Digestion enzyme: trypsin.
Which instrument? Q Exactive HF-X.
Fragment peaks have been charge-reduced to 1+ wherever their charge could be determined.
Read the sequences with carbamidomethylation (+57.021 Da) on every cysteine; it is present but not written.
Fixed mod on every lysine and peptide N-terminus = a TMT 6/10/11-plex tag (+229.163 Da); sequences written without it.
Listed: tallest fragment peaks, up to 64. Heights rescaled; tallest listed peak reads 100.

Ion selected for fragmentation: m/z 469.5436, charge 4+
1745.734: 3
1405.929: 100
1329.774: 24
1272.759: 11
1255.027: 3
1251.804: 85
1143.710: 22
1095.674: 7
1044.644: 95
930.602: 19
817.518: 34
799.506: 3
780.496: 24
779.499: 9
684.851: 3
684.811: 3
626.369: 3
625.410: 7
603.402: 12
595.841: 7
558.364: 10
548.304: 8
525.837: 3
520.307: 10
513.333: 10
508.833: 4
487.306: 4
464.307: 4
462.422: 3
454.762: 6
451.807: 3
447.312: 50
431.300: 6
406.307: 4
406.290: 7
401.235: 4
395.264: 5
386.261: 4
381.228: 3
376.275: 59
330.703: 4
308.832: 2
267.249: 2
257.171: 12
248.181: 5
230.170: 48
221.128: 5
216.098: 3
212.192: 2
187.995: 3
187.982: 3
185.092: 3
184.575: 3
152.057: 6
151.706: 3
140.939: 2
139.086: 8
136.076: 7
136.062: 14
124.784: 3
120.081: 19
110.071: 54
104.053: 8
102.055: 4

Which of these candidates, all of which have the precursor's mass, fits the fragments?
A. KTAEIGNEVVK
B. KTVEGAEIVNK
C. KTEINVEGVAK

C, peptide KTEINVEGVAK. The matched b and y ions number 1 for A, 3 for B and 9 for C.

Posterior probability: 0.99
Assignments: b5 at 1044.64, y1 at 376.28, y2 at 447.31, intact tag at 230.17, b3 at 817.52, b8 at 1329.77, b6 at 1143.71, b4 at 930.60, y4 at 603.40, b7 at 1272.76, imm. E at 102.06, b3-18 at 799.51